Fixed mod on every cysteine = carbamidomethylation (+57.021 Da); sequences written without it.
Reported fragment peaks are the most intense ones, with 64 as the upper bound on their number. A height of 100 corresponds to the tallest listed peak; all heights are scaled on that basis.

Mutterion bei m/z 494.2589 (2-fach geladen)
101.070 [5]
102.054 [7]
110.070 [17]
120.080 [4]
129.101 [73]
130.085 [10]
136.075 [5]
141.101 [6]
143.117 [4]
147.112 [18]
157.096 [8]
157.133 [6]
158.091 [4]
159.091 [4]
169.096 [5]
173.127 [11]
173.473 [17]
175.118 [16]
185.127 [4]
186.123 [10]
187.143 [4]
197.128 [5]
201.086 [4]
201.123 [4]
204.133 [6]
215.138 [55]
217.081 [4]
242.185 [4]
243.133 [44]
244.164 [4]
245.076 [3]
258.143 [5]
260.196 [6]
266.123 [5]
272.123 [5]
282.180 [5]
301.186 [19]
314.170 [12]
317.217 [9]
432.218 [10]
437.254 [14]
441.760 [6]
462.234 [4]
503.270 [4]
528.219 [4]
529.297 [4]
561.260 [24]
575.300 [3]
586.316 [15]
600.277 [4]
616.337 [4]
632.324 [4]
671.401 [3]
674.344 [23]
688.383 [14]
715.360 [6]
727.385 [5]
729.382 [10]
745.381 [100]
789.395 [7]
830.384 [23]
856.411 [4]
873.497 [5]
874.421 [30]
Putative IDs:
- LEALEQER [almost certain]
Mods: none
Precursor mass error: -0.0 ppm
Share of listed intensity explained: 45%
Cleavages seen: 6 of 7
Observed mass: 986.503 Da
Stretches of unproven order: Q6-E7
Assigned peaks:
ion	m/z
Imm-Q	101.070
Imm-E	102.054
internal-AL-CO	157.133
y1-NH3	158.091
y1	175.118
internal-AL	185.127
internal-EA	201.086
a2	215.138
b2	243.133
b3	314.170
y3	432.218
y4	561.260
y5	674.344
y6	745.381
y7-H2O	856.411
y7	874.421

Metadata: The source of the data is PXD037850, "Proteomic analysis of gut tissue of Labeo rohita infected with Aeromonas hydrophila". Sample species: Labeo rohita. Sample details: material: intestine tissue; treatment: vehicle (PBS injection); time: 48 hours post infection. Proteolytic enzyme: trypsin. Acquired on Orbitrap Fusion with HCD.